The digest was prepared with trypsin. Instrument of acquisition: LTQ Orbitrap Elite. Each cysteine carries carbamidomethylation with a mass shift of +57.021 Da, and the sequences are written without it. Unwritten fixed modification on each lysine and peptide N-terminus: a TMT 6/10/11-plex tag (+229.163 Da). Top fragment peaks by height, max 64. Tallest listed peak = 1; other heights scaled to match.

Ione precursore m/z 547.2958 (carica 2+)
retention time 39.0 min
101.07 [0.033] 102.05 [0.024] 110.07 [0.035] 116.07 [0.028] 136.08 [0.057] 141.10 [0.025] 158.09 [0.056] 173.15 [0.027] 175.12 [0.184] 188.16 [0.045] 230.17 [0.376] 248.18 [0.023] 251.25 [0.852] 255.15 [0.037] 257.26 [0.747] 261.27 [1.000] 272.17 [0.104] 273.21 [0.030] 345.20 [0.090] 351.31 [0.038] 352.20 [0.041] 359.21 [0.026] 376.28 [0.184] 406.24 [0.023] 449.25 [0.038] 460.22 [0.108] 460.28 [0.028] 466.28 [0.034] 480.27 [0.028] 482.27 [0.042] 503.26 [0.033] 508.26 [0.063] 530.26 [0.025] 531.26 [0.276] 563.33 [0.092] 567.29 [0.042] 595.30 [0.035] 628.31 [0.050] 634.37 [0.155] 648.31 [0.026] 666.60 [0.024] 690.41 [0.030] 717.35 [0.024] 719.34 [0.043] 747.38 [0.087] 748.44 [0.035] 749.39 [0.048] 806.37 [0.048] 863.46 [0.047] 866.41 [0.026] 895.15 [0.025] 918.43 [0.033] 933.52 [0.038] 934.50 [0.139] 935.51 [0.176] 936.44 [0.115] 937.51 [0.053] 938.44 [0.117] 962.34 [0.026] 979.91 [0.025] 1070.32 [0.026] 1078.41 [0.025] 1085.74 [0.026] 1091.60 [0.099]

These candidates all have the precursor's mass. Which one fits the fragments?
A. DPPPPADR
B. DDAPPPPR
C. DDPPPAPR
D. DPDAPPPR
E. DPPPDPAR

B, i.e. DDAPPPPR. b and y ions that find a matching peak: 3 for A, 10 for B, 6 for C, 6 for D and 3 for E.

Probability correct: 0.99
Fragment ions: y1-NH3 at 158.09, y1 at 175.12, whole tag at 230.17, y2-NH3 at 255.15, y2 at 272.17, b1 at 345.20, y3-NH3 at 352.20, y4-NH3 at 449.25, b2 at 460.22, y4 at 466.28, a3 at 503.26, b3 at 531.26, y5 at 563.33, b4 at 628.31, y6 at 634.37, y7 at 749.39